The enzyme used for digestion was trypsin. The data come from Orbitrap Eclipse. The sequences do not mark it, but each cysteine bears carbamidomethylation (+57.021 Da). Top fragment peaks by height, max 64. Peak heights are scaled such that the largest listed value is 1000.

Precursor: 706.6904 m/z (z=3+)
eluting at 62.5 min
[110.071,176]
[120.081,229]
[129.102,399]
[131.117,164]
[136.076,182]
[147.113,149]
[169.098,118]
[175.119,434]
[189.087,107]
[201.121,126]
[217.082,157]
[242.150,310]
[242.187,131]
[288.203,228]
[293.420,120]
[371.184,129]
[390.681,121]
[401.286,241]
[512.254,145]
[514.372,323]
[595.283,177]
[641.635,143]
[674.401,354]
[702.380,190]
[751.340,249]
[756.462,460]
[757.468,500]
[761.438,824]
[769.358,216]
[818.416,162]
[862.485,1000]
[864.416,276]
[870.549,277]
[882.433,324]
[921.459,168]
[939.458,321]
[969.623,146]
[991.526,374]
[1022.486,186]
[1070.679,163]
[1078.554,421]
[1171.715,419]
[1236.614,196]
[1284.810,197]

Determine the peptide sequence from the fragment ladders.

Given a precursor m/z of 706.6904 and a charge of 3+, the neutral mass equals 2117.049 Da.

Series: y; read from: C-terminus; start: water plus a proton (19.018):
y1 175.119: +156.101 = R
y2 288.203: +113.084 = L/I
y3 401.286: +113.083 = L/I
y4 514.372: +113.086 = L/I
y5 674.401: +160.029 = C(+57.02)
y6 761.438: +87.037 = S
y7 862.485: +101.047 = T
y8 991.526: +129.041 = E
y9 1078.554: +87.028 = S
y11 1236.614: +158.060 = a gap consistent with A + S, or G + T
Intact peptide (MH+) less the final y ion: 881.44 = an unresolved gap

b series read N-terminus first; origin at a proton (1.007):
b2 242.150: +241.143 = a gap consistent with L/I + Q
b? 595.283: +353.133 = an unresolved gap
b? 769.358: +174.075 = possibly S + S
b? 882.433: +113.075 = L/I
b? 939.458: +57.025 = G

Across the two ladders, b 939.458 to the complement of y 1078.554: 101.05 = T

From these steps alone: <gap 241.143><gap 353.133><gap 174.075>LGTSETSCLLLR. I and L are not distinguished.

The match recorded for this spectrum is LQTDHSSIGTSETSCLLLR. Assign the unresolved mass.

Gap 241.143 -> LQ (241.143)
Gap 353.133 -> TDH (353.134)
Gap 174.075 -> SS (174.064)
The peptide's calculated mass is 2117.042 Da.

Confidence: 99%
Ion assignments: imm H 110.071, y1 175.119, int TS 189.087, int TD 217.082, b2 242.150, y2 288.203, y3 401.286, y4 514.372, b5 595.283, y5 674.401, b7-H2O 751.340, y6 761.438, b7 769.358, y7 862.485, b8-H2O 864.416, b8 882.433, b9 939.458, y8 991.526, b10-H2O 1022.486, y9 1078.554, y11 1236.614